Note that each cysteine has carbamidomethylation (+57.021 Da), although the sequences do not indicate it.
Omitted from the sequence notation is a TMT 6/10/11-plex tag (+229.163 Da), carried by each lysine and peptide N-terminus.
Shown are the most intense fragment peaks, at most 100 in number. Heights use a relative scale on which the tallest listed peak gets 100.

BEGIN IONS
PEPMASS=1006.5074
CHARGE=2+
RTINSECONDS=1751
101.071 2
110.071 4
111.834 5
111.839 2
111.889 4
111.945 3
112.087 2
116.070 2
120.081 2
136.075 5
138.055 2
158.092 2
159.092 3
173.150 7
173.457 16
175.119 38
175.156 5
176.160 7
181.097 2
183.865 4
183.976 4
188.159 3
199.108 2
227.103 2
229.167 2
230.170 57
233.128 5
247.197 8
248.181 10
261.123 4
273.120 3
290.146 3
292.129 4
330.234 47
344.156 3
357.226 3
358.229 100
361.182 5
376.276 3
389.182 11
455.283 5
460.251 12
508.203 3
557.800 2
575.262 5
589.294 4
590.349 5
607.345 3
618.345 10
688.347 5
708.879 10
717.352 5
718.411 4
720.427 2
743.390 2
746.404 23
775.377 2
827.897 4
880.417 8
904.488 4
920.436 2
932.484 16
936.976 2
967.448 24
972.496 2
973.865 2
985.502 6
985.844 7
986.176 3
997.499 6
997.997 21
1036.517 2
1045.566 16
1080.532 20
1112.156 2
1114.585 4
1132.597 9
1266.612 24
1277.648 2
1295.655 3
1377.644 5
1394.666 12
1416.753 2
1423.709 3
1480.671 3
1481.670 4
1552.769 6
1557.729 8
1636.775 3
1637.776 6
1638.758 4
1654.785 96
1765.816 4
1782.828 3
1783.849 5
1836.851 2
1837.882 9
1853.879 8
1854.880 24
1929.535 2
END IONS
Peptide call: QPYQWLSYQEVADR
ID confidence: high, 99%
Also possible: none
Mods: only the fixed ones
Elemental formula: C89[13C]4H135N22[15N]O27
Theoretical neutral mass: 2011.0002 Da
Error: +0.0 ppm
Explained intensity: 76%
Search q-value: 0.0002
Order not fixed by the main ion series: none
Interpreted peaks:
101.071	imm Q
112.087	imm R-17
136.075	imm Y
158.092	y1-17
159.092	imm W
175.119	y1
230.170	whole tag
233.128	int PY-28
261.123	int PY
273.120	y2-17
290.146	y2
292.129	int YQ
330.234	a1
344.156	y3-17
358.229	b1
361.182	y3
389.182	int PYQ
455.283	b2
460.251	y4
508.203	int SYQE
575.262	int PYQW
589.294	y5
590.349	a3
618.345	b3
688.347	int PYQWL
717.352	y6
718.411	a4
746.404	b4
775.377	int PYQWLS
827.897	y13^2+
880.417	y7
904.488	a5
932.484	b5
967.448	y8
997.499	precursor-18^2+
997.997	precursor-17^2+
1045.566	b6
1080.532	y9
1114.585	b7-18
1132.597	b7
1266.612	y10
1277.648	b8-18
1295.655	b8
1377.644	y11-17
1394.666	y11
1423.709	b9
1552.769	b10
1557.729	y12
1636.775	y13-18
1654.785	y13
1837.882	b13

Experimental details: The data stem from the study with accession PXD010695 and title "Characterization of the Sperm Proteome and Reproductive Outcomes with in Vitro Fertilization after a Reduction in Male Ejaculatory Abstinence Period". Organism of origin: Homo sapiens. Sample conditions: material: sperm from semen; clinical group: normal. Digestion of the proteins employed trypsin. Acquired on Orbitrap Fusion with HCD.